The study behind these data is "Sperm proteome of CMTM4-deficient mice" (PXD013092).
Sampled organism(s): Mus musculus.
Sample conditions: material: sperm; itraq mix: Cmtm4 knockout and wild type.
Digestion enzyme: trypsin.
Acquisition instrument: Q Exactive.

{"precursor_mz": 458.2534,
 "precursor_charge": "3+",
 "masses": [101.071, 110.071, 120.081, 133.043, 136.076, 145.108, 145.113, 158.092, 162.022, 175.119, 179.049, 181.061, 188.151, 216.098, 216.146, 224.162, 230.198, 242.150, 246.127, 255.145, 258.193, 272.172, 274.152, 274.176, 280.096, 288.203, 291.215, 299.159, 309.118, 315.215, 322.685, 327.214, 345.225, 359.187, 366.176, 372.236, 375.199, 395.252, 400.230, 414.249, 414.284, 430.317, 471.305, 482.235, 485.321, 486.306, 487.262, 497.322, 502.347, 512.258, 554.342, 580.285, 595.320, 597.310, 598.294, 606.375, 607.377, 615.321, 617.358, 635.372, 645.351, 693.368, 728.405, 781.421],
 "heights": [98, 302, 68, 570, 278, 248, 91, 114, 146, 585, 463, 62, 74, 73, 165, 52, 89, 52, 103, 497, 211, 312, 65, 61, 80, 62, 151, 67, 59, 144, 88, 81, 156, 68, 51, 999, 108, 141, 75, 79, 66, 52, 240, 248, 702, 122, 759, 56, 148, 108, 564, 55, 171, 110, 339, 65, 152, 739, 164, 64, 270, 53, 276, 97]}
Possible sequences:
* [iTRAQ4plex]-AVGLC[Carbamidomethyl]IQSQPR - 0.99
Mods: an iTRAQ 4-plex tag on the N-terminus and carbamidomethylation on C5 | Chemical formula: C55[13C]3H101N18[15N]O17S | Calculated mass: 1371.7415 Da | Precursor mass error: -2.2 ppm | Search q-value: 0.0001 | Neutral mass: 1371.738 Da
Peak identities:
b3 372.236
y4 487.262
y5 615.321
b4 485.321
y1 175.119
C(cam) immonium 133.043
y2-NH3 255.145
y5-NH3 598.294
y2 272.172
y6 728.405
b5 645.351
tag ion 145.108
b1 216.146
a5 617.358
b2 315.215
y1-NH3 158.092
y5-H2O 597.310
Q immonium 101.071
y3 400.230
a1 188.151
internal-QS 216.098
y5-H2O++ 299.159
internal-IQ 242.150